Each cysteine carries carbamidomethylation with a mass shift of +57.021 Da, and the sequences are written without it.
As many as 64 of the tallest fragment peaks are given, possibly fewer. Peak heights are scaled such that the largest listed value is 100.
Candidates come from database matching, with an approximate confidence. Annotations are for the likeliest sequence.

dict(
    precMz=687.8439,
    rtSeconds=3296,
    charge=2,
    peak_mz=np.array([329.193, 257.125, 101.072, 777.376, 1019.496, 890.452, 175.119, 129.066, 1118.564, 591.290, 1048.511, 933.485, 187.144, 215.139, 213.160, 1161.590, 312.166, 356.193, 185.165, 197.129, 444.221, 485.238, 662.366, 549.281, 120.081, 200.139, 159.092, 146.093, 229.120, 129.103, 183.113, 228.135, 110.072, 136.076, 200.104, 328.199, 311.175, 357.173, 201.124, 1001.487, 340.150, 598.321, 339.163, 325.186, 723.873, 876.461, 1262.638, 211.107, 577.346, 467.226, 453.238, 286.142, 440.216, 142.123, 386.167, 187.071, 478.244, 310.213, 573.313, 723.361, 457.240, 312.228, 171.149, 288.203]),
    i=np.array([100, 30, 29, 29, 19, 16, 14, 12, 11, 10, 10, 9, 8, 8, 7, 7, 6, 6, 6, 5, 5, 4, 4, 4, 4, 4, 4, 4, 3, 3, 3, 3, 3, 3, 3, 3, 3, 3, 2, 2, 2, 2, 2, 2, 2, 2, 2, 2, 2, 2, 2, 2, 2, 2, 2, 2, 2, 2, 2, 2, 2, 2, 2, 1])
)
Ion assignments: 175.12 y1 +R, 329.19 y3 +PG, 444.22 y4 +D, 591.29 y5 +F, 777.38 y6 +W, 890.45 y7 +L, 1019.50 y8 +E, 1118.56 y9 +V, 129.07 b2 +GA, 257.13 b3 +Q, 356.19 b4 +V, 485.24 b5 +E, 598.32 b6 +L, 312.17 y3-17, 1001.49 y8-18, 339.16 b4-17, 467.23 b5-18, 101.07 a2, 328.20 a4, 457.24 a5, 200.10 int. AQ, 200.14 int. QV-28, 201.12 int. VE-28, 211.11 int. VE-18, 228.14 int. QV, 229.12 int. VE, 120.08 Imm-F, 159.09 Imm-W
Peptide call: GAQVELWFDPGR, secure
Modifications: none; Calculated mass: 1373.6728 Da; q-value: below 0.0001; Species: Frankia alni; Residues the ladder does not order: G1-A2, P10-G11

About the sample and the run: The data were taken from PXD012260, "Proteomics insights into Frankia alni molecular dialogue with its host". Taxon: Frankia alni ACN14a. Sample details: strain: ACN14a. enzyme=trypsin. The instrument was Q Exactive.